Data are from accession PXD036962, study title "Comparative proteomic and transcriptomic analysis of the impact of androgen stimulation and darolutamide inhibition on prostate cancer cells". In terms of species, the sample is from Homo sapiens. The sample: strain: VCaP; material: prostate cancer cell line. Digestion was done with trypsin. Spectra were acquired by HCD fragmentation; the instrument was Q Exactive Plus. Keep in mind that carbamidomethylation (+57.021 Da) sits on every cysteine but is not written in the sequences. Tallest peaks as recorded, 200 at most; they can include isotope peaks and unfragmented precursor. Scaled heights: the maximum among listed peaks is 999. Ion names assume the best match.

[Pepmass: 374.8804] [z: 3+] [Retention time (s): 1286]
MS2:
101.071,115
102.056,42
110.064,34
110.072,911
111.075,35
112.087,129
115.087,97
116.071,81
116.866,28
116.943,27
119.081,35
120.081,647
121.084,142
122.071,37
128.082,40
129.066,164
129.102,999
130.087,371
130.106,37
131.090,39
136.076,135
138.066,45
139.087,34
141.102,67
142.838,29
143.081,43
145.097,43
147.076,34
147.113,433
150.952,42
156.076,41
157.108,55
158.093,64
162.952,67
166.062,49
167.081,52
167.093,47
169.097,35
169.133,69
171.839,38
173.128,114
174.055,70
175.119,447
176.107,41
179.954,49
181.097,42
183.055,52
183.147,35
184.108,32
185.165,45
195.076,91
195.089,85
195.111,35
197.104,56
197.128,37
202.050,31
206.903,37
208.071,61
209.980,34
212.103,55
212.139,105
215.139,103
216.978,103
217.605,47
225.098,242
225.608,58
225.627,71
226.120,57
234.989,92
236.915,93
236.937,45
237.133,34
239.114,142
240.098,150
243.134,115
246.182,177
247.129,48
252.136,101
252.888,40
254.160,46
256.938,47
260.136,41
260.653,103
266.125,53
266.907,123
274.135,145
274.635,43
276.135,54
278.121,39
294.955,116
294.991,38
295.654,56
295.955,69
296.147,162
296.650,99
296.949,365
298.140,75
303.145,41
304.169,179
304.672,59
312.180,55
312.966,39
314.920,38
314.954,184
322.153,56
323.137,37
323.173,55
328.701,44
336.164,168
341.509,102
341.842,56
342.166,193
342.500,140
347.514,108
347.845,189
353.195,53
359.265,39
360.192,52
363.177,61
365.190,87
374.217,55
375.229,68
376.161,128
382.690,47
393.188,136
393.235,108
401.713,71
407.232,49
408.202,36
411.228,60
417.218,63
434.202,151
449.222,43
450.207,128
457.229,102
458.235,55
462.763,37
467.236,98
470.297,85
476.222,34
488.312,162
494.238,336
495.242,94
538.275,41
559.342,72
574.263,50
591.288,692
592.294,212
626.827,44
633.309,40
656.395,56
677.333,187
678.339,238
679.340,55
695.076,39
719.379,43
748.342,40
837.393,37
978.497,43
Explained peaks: 147.113: y1+ +K, 246.182: y2+ +V, 359.265: y3+ +I, 488.312: y4+ +E, 559.342: y5+ +A, 656.395: y6+ +P, 328.701: y6++, 225.098: b2+ +SH, 353.195: b3+ +K, 467.236: b4+ +N, 382.690: b7++ +PAE, 129.102: y1-H2O+, 130.087: y1-NH3+, 470.297: y4-H2O+, 336.164: b3-NH3+, 449.222: b4-H2O+, 450.207: b4-NH3+, 225.608: b4-NH3++, 274.135: b5-NH3++, 197.104: a2+, 298.140: PAE internal, 102.056: imm E, 110.072: imm H, 111.075: imm H 13C, 130.106: y1-H2O+ 13C, 131.090: y1-NH3+ 13C, 274.635: b5-NH3++ 13C
Sequence: SHKNPAEIVK
Chance of being right: 99%
Modified residues: none; Precursor error: +0.1 ppm; Explained intensity: 28%; Bond coverage: 8 of 9; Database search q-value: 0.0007; Precursor neutral mass: 1121.619 Da; Residues whose order the peaks leave open: S1-H2